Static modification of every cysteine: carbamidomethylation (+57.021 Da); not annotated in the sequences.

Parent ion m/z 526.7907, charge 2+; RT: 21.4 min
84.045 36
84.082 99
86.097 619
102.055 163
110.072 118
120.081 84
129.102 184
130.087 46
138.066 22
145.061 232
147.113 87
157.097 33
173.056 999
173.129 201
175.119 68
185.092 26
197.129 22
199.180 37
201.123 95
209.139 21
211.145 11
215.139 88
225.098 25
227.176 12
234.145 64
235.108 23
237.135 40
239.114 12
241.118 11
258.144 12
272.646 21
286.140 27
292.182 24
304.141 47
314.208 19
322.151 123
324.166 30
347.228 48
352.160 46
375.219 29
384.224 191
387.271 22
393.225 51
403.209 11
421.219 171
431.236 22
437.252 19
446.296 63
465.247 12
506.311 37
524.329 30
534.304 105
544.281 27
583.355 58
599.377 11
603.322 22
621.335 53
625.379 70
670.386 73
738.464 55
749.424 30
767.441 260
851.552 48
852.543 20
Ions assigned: 147.11 -> y1 +K; 234.15 -> y2 +S; 347.23 -> y3 +L; 446.30 -> y4 +V; 583.36 -> y5 +H; 292.18 -> y5++; 670.39 -> y6 +S; 767.44 -> y7 +P; 384.22 -> y7++; 173.06 -> b1 +[Carbamyl]-E; 286.14 -> b2 +I; 129.10 -> y1-H2O; 130.09 -> y1-NH3; 215.14 -> y4-NH3++; 749.42 -> y7-H2O; 375.22 -> y7-H2O++; 145.06 -> a1; 258.14 -> a2; 157.10 -> int PS-CO; 173.13 -> int LS-CO; 185.09 -> int PS; 201.12 -> int LS; 209.14 -> int HV-CO; 211.15 -> int IP; 225.10 -> int SH; 237.14 -> int HV; 304.14 -> int PSH-H2O; 322.15 -> int PSH; 324.17 -> int SHV; 421.22 -> int PSHV; 437.25 -> int SHVL; 534.30 -> int PSHVL; 621.34 -> int PSHVLS; 84.05 -> immonium E-H2O; 84.08 -> immonium K-NH3; 86.10 -> immonium L/I; 102.06 -> immonium E; 110.07 -> immonium H
Candidate: [Carbamyl]-EIPSHVLSK 0.99
Theoretical neutral mass: 1051.5662 Da | Bond coverage: 8 of 8 | Protein: Elongin-C (ELOC, Q15369) | Species: Homo sapiens | Residues whose order the peaks leave open: none

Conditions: Organism: Homo sapiens. Enzymatic digestion was performed using trypsin. The experiment used HCD for fragmentation.